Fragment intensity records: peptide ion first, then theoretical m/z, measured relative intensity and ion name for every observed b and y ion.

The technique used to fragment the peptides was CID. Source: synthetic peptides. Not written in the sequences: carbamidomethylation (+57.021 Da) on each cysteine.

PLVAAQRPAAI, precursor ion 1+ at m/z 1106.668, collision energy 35
310.213|0.01(b3) 371.229|0.02(y4) 381.250|0.07(b4)
452.287|0.14(b5) 527.330|0.03(y5) 580.345|0.19(b6)
655.389|0.05(y6) 726.426|0.05(y7) 736.446|1.00(b7)
797.463|0.06(y8) 833.499|0.01(b8) 896.531|0.06(y9)
904.536|0.11(b9) 975.573|0.46(b10) 1009.615|0.06(y10)

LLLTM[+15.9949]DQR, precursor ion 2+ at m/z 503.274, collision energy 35
175.119|0.04(y1) 227.175|0.43(b2) 283.124|0.01(y4^2+)
303.178|0.29(y2) 340.259|0.16(b3) 390.189|0.54(y6^2+)
418.204|0.08(y3) 441.307|0.06(b4) 446.731|0.10(y7^2+)
565.240|0.13(y4) 588.343|0.03(b5) 666.288|0.58(y5)
703.370|0.23(b6) 779.372|1.00(y6) 831.428|0.03(b7)
892.456|0.02(y7)

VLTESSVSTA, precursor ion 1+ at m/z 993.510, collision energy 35
278.135|0.01(y3) 314.207|0.01(b3) 377.203|0.01(y4)
443.250|0.03(b4) 464.235|0.15(y5) 530.282|0.05(b5)
551.267|0.14(y6) 617.314|0.17(b6) 680.310|1.00(y7)
716.383|0.69(b7) 781.357|0.17(y8) 803.415|0.18(b8)
894.441|0.01(y9) 904.462|0.18(b9)

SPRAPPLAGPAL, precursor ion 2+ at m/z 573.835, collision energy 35
185.092|0.01(b2) 203.139|0.01(y2) 300.192|0.18(y3)
303.672|0.01(b6^2+) 341.193|0.04(b3) 357.213|0.24(y4)
412.230|0.09(b4) 424.243|0.03(b9^2+) 428.250|0.19(y5)
472.769|0.19(b10^2+) 481.793|0.01(y10^2+) 508.288|1.00(b11^2+)
530.319|0.02(y11^2+) 541.334|0.01(y6) 606.336|0.01(b6)
638.387|0.03(y7) 719.420|0.33(b7) 735.440|0.10(y8)
790.457|0.44(b8) 806.477|0.04(y9) 847.478|0.32(b9)
944.531|0.01(b10) 962.578|0.01(y10) 1015.568|0.02(b11)

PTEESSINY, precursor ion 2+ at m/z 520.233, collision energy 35
182.081|0.91(y1) 199.108|0.02(b2) 296.124|0.50(y2)
328.150|0.03(b3) 409.208|0.15(y3) 457.193|0.15(b4)
496.240|0.24(y4) 544.225|0.20(b5) 583.272|0.09(y5)
631.257|0.18(b6) 712.315|0.03(y6) 744.341|0.54(b7)
841.357|0.14(y7) 858.384|1.00(b8)